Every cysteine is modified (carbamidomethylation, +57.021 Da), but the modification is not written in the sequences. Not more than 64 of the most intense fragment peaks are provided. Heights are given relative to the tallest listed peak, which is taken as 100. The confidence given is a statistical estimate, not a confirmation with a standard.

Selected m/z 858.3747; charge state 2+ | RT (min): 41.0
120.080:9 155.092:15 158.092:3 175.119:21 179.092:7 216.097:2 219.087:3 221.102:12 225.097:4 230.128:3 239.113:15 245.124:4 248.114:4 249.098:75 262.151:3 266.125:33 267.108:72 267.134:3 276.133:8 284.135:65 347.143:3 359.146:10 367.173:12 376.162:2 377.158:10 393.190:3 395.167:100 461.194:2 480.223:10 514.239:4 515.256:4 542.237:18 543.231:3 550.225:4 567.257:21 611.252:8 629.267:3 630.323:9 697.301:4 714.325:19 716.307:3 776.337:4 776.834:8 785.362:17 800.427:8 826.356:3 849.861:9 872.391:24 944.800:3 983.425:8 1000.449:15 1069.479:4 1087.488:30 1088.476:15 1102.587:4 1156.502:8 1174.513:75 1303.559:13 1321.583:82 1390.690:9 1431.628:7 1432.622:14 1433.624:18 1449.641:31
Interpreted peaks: 120.080 (imm(F)) | 158.092 (y1-NH3) | 175.119 (y1) | 216.097 (internal SQ) | 239.113 (a2) | 245.124 (y2-NH3) | 249.098 (b2-H2O) | 262.151 (y2) | 266.125 (internal HQ) | 267.108 (b2) | 276.133 (internal QF) | 367.173 (a3) | 376.162 (y3-NH3) | 377.158 (b3-H2O) | 393.190 (y3) | 395.167 (b3) | 480.223 (y4) | 514.239 (a4) | 542.237 (b4) | 550.225 (y5-NH3) | 567.257 (y5) | 611.252 (b5-H2O) | 629.267 (b5) | 697.301 (y6-NH3) | 714.325 (y6) | 785.362 (y7) | 849.861 (prec-NH3²⁺) | 872.391 (y8) | 983.425 (y9-NH3) | 1000.449 (y9) | 1069.479 (y10-H2O) | 1087.488 (y10) | 1156.502 (y11-H2O) | 1174.513 (y11) | 1321.583 (y12) | 1431.628 (y13-H2O) | 1432.622 (y13-NH3) | 1433.624 (y13-NH3 M+1) | 1449.641 (y13)
Best candidate: [+42.0106]-SHQFSSQSAFSSMSR
Confidence: 0.99
Mods: acetylation on the N-terminus
Molecular formula: C71H106N22O26S
Calculated mass: 1714.7369 Da
Cleavages seen: 13 of 14
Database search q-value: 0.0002
Neutral mass: 1714.735 Da
Order not shown by the fragments: S1-H2

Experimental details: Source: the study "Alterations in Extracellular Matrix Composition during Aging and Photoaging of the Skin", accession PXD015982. In terms of species, the sample is from Homo sapiens. Enzymatic digestion was performed using trypsin. Acquired on LTQ Orbitrap Velos.